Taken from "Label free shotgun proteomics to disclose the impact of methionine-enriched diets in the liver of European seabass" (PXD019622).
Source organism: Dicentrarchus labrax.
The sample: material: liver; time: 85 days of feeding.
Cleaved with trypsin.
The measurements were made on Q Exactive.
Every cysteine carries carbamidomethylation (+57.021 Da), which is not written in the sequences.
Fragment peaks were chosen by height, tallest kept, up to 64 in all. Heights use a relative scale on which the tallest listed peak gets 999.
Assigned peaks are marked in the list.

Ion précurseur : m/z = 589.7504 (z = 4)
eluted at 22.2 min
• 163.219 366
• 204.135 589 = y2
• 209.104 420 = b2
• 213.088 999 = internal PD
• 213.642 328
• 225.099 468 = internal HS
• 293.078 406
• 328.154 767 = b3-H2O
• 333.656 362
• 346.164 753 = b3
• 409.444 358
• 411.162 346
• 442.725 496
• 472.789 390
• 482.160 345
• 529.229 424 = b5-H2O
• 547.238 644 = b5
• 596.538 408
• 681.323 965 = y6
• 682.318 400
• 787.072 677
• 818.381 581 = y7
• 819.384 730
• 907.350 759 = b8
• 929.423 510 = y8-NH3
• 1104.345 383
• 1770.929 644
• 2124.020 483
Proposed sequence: AHHSNMDNPDYQQHTDNFGK
Posterior probability: 0.90
Runners-up: none
Mods: none | Elemental formula: C98H138N32O35S | Error: +0.1 ppm | Backbone bonds with an ion: 7 of 19 | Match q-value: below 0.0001 | Neutral mass: 2354.972 Da | Stretches of unproven order: A1-H2, S4-N5, M6-N8, P9-Q13, T15-F18, G19-K20